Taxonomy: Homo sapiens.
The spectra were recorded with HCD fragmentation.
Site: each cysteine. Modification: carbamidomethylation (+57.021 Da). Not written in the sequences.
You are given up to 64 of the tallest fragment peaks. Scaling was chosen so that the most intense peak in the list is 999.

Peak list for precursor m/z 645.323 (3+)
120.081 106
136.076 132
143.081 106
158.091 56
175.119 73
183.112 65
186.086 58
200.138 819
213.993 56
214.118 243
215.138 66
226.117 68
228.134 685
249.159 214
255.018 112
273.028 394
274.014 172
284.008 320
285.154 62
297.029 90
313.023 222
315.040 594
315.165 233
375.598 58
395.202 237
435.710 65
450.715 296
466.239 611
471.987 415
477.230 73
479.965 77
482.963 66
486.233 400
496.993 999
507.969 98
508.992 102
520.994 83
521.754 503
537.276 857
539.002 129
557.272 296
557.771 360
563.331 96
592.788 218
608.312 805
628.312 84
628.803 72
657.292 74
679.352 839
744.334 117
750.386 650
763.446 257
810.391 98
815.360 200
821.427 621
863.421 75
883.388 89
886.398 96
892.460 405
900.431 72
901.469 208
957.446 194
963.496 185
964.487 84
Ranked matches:
- NISPQMSAAAAAAAAAAAYGR [near certain]
Modified residues: none | Formula: C81H132N26O27S | Theoretical neutral mass: 1932.9476 Da | Bond coverage: 12 of 20 | From protein: Transducin-like enhancer protein 4 (TLE4, Q04727) | Protein positions: 398-418 | Measured neutral mass: 1932.947 Da | Order not fixed by the main ion series: N1-I2, P4-A10, Y19-G20
Peak labels: imm Y (136.08) | int(AA) (143.08) | y1-NH3 (158.09) | y1 (175.12) | a2 (200.14) | int(AAA) (214.12) | int(PQ) (226.12) | b2 (228.13) | int(AAAA) (285.15) | b3 (315.17) | y3 (395.20) | y4 (466.24) | y5 (537.28) | y6 (608.31) | y7 (679.35) | y8 (750.39) | y18 2+ (810.39) | y9 (821.43) | b9-NH3 (883.39) | y10 (892.46) | y11 (963.50)